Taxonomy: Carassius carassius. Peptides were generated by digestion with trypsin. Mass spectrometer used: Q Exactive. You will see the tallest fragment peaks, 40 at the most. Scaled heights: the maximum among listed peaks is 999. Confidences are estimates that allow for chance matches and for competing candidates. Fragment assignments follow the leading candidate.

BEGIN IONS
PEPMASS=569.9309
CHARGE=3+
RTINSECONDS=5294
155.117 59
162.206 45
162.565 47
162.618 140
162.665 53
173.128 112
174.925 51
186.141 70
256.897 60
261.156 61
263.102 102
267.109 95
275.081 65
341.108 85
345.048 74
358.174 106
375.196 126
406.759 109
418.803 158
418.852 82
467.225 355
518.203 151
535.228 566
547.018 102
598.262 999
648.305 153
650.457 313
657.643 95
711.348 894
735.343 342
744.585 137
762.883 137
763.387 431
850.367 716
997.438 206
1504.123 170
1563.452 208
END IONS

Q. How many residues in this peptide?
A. The peptide is 14 residues long.

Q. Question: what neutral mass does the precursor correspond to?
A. 1706.771 Da, found by subtracting 1.00728 from the m/z and multiplying the difference by 3.

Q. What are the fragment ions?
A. 598.262 = b5, 711.348 = b6, 850.367 = y7, 535.228 = y4, 467.225 = b4, 735.343 = y6, 997.438 = y8, 648.305 = y5, 518.203 = y4-NH3, 375.196 = y3, 358.174 = y3-NH3, 263.102 = internal-FD, 267.109 = b2, 275.081 = internal-C[Carbamidomethyl]N, 261.156 = y2

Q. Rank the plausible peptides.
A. HESLMLFDSIC[Carbamidomethyl]NNK (prob. 99%)